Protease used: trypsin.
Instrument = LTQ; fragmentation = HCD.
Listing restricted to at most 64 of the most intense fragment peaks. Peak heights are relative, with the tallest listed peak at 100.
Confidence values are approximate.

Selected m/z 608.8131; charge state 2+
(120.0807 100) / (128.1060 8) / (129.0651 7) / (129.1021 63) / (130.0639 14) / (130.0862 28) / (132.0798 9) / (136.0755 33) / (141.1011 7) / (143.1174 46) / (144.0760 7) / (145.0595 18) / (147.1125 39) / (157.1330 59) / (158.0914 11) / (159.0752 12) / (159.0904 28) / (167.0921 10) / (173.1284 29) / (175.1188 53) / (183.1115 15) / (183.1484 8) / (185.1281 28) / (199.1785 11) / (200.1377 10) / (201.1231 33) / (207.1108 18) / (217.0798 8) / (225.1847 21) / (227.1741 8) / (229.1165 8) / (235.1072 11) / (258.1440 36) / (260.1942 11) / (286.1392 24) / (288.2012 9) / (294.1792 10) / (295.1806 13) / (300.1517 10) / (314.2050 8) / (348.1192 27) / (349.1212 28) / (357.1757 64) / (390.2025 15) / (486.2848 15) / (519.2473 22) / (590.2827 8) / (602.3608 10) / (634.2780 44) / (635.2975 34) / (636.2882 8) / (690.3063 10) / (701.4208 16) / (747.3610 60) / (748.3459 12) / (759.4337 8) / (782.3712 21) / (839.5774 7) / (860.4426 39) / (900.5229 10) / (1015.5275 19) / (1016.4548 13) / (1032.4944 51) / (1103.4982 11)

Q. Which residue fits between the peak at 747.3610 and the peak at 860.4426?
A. With a residue mass of 113.0841, leucine or isoleucine (L/I) matches the gap of 113.0816.

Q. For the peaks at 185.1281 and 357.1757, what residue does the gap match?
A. Measured gap 172.0476 versus residue mass 172.0484: a match to aspartate (D) with carbamidomethylation.

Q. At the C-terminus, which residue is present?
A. Arginine (R)

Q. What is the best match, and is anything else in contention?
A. AID[Carbamidomethyl]LIDEAGSR (90%)

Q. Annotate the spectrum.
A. 357.1757 -> b(3)+; 747.3610 -> y(7)+; 157.1330 -> a(2)+; 175.1188 -> y(1)+; 1032.4944 -> y(9)+; 634.2780 -> y(6)+; 860.4426 -> y(8)+; 185.1281 -> b(2)+; 519.2473 -> y(5)+; 158.0914 -> y(1)-NH3+

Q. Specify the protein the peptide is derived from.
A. Chaperone protein ClpD, chloroplastic (CLPD, P42762), residues 504 to 514 (not unique: other genes encoding it, 7).

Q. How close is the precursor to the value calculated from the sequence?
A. From the calculated m/z, 608.8120, an error of +1.7 ppm follows.

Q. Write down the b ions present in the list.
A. b2 and b3.

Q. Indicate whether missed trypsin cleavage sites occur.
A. Missed sites: 0.